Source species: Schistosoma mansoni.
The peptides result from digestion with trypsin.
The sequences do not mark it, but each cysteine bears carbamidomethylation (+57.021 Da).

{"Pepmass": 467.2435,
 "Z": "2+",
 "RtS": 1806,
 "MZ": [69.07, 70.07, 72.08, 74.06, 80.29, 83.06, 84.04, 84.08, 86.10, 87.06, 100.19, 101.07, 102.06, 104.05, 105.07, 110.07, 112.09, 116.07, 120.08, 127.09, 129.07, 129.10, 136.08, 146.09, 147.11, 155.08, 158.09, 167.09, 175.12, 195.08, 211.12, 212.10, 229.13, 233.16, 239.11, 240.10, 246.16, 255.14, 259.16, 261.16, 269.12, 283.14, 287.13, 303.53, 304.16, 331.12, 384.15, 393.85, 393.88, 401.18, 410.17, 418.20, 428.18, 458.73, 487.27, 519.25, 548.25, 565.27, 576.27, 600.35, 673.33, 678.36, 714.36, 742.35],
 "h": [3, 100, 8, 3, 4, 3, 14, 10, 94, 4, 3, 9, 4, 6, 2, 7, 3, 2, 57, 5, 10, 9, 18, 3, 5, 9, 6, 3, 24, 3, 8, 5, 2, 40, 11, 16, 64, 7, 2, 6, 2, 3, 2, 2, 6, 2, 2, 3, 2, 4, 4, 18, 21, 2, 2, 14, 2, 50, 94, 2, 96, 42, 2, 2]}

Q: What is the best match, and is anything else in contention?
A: IFPGGTDAR, probable or IFPGTGDAR, unlikely

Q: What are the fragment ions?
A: 70.07 -> imm. P, 74.06 -> imm. T, 86.10 -> imm. L/I, 112.09 -> imm. R-NH3, 120.08 -> imm. F, 127.09 -> internal-PG-CO, 155.08 -> internal-PG, 158.09 -> y1-NH3, 175.12 -> y1, 212.10 -> internal-PGG, 229.13 -> y2-NH3, 233.16 -> a2, 246.16 -> y2, 261.16 -> b2, 331.12 -> internal-GGTD, 428.18 -> internal-PGGTD, 519.25 -> y5, 576.27 -> y6, 673.33 -> y7

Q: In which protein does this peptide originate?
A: N-acyl-aliphatic-L-amino acid amidohydrolase (C4Q2I8), residues 359 to 367; it is shared, with other genes numbering 1.

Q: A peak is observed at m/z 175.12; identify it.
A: The ion observed at m/z 175.12 is y1. It represents the last residue (R), charge 1+.

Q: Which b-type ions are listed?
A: b2.

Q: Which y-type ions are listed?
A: y1, y2, y5, y6 and y7.